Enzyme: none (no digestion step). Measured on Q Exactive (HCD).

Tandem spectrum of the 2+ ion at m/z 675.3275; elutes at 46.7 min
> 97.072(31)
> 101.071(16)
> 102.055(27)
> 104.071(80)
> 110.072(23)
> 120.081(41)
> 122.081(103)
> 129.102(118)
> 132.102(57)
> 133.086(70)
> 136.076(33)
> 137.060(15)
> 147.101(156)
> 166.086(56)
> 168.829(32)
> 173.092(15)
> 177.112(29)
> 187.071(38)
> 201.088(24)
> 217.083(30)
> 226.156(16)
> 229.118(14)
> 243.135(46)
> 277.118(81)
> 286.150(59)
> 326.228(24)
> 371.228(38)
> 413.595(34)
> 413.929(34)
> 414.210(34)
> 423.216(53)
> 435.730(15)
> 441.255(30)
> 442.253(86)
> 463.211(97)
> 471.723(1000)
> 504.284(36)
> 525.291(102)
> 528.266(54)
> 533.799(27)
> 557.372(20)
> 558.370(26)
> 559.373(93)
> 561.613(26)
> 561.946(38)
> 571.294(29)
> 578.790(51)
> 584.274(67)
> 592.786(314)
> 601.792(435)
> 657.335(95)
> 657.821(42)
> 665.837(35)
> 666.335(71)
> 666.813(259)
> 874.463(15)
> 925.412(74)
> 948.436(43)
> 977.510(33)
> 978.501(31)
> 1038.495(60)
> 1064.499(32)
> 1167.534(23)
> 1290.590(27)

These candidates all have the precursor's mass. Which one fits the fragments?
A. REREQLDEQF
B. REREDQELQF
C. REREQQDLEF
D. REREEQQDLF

Option C. Match counts for b and y ions: 6 for A, 6 for B, 9 for C and 6 for D.

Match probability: 0.99
Fragment annotation:
b7 2+ 471.72
b9 2+ 592.79
precursor-NH3 2+ 666.81
b7-NH3 2+ 463.21
b3 442.25
y2-H2O 277.12
b7-NH3 925.41
b9-NH3 2+ 584.27
b8-NH3 1038.50
b2 286.15
y1 166.09
b8 2+ 528.27
internal LE 243.14
imm. F 120.08
b6 2+ 414.21
y8 1064.50
b4 571.29
imm. E 102.06
b9-NH3 1167.53
imm. Q 101.07
internal DL 229.12